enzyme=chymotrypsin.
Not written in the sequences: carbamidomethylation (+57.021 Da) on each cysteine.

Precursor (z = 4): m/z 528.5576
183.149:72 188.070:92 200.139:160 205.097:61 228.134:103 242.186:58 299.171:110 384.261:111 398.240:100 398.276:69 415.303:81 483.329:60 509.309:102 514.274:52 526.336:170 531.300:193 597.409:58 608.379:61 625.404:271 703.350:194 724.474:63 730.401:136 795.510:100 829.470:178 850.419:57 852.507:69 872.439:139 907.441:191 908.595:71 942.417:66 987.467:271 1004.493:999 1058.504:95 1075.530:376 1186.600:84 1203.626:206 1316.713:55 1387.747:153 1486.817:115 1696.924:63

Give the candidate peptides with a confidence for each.
KVGLQVVAIKAPGFGDNRKN 99%

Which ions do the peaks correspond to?
y9 = 1004.493 | y10 = 1075.530 | y9-17 = 987.467 | b6 = 625.404 | y11 = 1203.626 | y6 = 703.350 | y4 = 531.300 | y8 = 907.441 | b5 = 526.336 | internal KA = 200.139 | y13 = 1387.747 | y14 = 1486.817 | internal AIKA = 384.261 | internal GLQ = 299.171 | internal QV = 228.134 | b5-17 = 509.309 | b8 = 795.510 | internal VGLQ = 398.240 | y10-17 = 1058.504 | y11-17 = 1186.600 | b9 = 908.595 | b4 = 398.276 | b7 = 724.474 | y16-17 = 1696.924 | b6-17 = 608.379 | internal GF = 205.097 | internal IK = 242.186 | a6 = 597.409 | y7 = 850.419 | y12 = 1316.713 | y4-17 = 514.274

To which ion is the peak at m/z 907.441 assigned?
The annotation at m/z 907.441 is y8, which stands for the last 8 residues (GFGDNRKN), charge 1+.

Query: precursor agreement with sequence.
Computed m/z 528.5576, giving +0.1 ppm error.

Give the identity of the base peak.
m/z 1004.493 is assigned as y9, that is, the last 9 residues (PGFGDNRKN), charge 1+.